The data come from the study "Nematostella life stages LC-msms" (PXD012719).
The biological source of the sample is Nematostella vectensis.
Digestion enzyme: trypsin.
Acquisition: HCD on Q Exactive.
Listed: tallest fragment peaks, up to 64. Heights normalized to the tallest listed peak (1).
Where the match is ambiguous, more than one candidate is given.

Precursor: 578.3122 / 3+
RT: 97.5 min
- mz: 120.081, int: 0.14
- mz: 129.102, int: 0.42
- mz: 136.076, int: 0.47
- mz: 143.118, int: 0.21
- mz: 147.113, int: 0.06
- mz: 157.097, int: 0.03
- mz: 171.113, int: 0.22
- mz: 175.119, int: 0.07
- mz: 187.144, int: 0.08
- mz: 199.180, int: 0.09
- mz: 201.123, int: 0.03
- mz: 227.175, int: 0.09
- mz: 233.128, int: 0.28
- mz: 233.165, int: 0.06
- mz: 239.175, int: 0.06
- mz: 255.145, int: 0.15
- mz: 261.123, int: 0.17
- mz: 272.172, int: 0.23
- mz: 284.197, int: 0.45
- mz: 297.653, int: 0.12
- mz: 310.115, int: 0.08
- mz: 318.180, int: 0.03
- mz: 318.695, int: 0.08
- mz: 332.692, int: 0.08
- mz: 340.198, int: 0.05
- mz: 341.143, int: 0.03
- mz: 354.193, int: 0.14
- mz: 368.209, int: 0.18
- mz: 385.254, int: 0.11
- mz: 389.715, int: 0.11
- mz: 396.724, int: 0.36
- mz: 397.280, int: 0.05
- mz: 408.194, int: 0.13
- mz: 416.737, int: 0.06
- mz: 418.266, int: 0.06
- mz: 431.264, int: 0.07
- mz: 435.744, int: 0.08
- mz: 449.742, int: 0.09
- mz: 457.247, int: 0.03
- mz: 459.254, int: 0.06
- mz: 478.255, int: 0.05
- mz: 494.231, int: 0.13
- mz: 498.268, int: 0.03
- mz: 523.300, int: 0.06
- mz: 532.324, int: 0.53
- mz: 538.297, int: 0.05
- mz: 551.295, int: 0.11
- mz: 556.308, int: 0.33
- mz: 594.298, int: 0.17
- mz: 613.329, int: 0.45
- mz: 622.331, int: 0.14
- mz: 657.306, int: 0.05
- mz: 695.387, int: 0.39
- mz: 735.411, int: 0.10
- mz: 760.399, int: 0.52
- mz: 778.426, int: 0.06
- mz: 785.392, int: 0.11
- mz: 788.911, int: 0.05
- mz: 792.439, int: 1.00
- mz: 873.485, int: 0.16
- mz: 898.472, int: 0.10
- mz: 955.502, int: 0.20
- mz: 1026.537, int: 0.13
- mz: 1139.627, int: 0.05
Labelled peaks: [(175.119, "y1 +R"), (272.172, "y2 +P"), (385.254, "y3 +I"), (532.324, "y4 +F"), (695.387, "y5 +Y"), (792.439, "y6 +P"), (396.724, "y6^2"), (955.502, "y7 +Y"), (478.255, "y7^2"), (1026.537, "y8 +A"), (1139.627, "y9 +L"), (788.911, "y13^2"), (157.097, "b1 +(+43.01)-L"), (457.247, "b4 +KDG"), (594.298, "b5 +H"), (297.653, "b5^2"), (354.193, "b6^2 +L"), (778.426, "b7 +A"), (389.715, "b7^2"), (255.145, "y2-NH3"), (760.399, "b7-H2O"), (129.102, "a1"), (233.128, "internal YP-CO"), (261.123, "internal YP"), (310.115, "internal DGH"), (408.194, "internal PYF"), (120.081, "imm(F)"), (136.076, "imm(Y)")]
Peptide: (+43.01)-LKDGHLAYPYFIPR - 90%
PTMs: carbamylation on the N-terminus
Theoretical neutral mass: 1731.9097 Da
Error: +2.9 ppm
Intensity explained: 60%
Backbone bonds with an ion: 11 of 13
Observed mass: 1731.915 Da